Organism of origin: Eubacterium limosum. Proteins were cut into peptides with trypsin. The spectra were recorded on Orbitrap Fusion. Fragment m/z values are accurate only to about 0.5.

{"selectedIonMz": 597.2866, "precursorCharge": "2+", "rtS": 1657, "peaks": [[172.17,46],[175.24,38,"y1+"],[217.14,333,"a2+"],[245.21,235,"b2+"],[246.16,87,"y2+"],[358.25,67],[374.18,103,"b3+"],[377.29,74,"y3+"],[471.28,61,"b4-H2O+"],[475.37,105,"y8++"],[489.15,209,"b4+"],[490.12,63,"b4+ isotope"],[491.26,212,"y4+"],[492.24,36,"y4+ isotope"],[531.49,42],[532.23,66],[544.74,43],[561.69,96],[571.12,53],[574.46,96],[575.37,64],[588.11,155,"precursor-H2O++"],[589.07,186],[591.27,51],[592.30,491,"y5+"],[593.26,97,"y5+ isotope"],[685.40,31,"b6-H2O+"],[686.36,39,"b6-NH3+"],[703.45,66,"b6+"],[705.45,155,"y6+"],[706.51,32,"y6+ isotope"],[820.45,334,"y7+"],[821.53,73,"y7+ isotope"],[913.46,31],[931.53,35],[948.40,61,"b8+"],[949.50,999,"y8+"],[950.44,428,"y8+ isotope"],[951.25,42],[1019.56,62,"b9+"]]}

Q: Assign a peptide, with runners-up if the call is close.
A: MIEDITNMAR - near certain, 99%

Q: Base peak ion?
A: The ion observed at m/z 949.50 is y8+. It represents the last 8 residues (EDITNMAR), charge 1+.

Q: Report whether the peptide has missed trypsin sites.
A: The peptide contains none.